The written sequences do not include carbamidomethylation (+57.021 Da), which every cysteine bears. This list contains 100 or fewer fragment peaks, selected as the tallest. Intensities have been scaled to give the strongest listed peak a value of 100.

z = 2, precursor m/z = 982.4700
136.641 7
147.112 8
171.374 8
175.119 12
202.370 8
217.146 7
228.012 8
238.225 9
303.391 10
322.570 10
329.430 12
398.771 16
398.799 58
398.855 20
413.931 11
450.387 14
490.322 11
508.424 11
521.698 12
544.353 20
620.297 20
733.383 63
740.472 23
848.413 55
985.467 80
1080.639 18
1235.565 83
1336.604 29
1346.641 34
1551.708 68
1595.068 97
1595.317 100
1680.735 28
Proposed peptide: GLIESQTSYHDIQTSER - very high
Modifications: none
Molecular formula: C82H130N24O32
Mass error: -1.5 ppm
Backbone bonds with an ion: 9 of 16
Order not shown by the fragments: G1-I3, S5-Q6, S8-Y9, Q13-E16
Fragment ions: y1 (175.119); y5 (620.297); y6 (733.383); y7 (848.413); y8 (985.467); y10 (1235.565); y11 (1336.604); y13 (1551.708); y14 (1680.735)

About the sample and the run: Origin (species): Schistosoma mansoni. Conditions of this sample: material: esophageal fragment of adult worm; time: adult, 45 days after mouse infection. Proteins were cut into peptides with trypsin. Instrument = Q Exactive HF.